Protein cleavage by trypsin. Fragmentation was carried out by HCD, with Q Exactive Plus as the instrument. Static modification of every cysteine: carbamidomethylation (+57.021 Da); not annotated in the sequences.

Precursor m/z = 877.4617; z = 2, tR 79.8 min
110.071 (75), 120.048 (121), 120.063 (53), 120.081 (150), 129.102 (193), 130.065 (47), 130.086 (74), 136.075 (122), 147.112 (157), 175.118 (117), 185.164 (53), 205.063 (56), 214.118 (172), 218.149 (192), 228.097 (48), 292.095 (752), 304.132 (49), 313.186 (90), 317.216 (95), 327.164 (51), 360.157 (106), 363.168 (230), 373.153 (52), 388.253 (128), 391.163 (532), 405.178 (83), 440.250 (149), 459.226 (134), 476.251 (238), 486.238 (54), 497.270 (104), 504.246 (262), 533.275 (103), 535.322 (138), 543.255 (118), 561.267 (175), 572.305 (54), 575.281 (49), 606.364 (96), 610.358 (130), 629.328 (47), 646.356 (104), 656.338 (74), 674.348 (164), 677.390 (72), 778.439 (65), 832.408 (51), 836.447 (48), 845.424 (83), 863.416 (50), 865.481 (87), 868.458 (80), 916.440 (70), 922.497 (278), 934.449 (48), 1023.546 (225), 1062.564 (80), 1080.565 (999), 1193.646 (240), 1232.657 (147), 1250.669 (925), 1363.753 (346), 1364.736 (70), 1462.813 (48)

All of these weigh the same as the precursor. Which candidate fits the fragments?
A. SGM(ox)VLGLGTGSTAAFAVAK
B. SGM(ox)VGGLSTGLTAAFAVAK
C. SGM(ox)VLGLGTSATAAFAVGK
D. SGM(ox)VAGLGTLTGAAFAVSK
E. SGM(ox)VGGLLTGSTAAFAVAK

Answer: A
Count of matched b and y ions: 21 for A, 12 for B, 14 for C, 5 for D and 16 for E.

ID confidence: 99%
Peak annotations: 1080.565: y12 | 1250.669: y14 | 292.095: b3 | 391.163: b4 | 1363.753: y15 | 922.497: y10 | 504.246: b5 | 1193.646: y13 | 476.251: a5 | 363.168: a4 | 1023.546: y11 | 129.102: y1-H2O | 218.149: y2 | 561.267: b6 | 674.348: b7 | 147.112: y1 | 120.081: Imm-F | 440.250: b5-CH4SO | 1232.657: y14-H2O | 535.322: y5 | 388.253: y4 | 543.255: b6-H2O | 646.356: a7 | 497.270: b6-CH4SO | 533.275: a6 | 606.364: y6 | 317.216: y3 | 865.481: y9 | 868.458: parent-H2O(2+) | 1062.564: y12-H2O | 130.086: y1-NH3 | 656.338: b7-H2O | 677.390: y7 | 778.439: y8 | 205.063: int GM(ox) | 486.238: b5-H2O | 373.153: b4-H2O | 327.164: b4-CH4SO | 304.132: int GM(ox)V | 228.097: b3-CH4SO | 1462.813: y16